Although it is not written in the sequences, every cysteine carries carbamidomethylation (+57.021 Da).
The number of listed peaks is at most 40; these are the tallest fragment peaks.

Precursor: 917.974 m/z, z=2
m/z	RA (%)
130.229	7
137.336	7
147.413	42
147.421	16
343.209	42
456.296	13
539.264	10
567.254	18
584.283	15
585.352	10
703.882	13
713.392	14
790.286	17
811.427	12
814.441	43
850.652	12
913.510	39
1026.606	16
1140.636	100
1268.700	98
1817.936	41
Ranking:
1. DVTNHQNIVTQELPAR (99%)
Elemental formula: C77H127N25O27 | Monoisotopic mass: 1833.9333 Da | Intensity explained: 65% | Bonds covered: 8 of 15 | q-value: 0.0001 | Source protein: Sphingomyelin phosphodiesterase 4 isoform X1 (LOC113506064, A0A7E5WV62) | Location: 706-721 | Species: Trichoplusia ni | Residues whose order the peaks leave open: D1-H5, Q11-E12, P14-R16
Interpreted peaks: y10 1140.636; y11 1268.700; y7 814.441; y3 343.209; y8 913.510; b5 567.254; y9 1026.606; y6 713.392; y4 456.296

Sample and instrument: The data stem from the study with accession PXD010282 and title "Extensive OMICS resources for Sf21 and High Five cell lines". The study covers Spodoptera frugiperda and Trichoplusia ni. The sample: strain: High Five; material: cells; extract: tryptic peptides, high pH reversed-phase prefractionated; method: MaxQuant Andromeda peak list, HCD FTMS. enzyme=trypsin. Note that fragments of known charge are reported as if singly charged.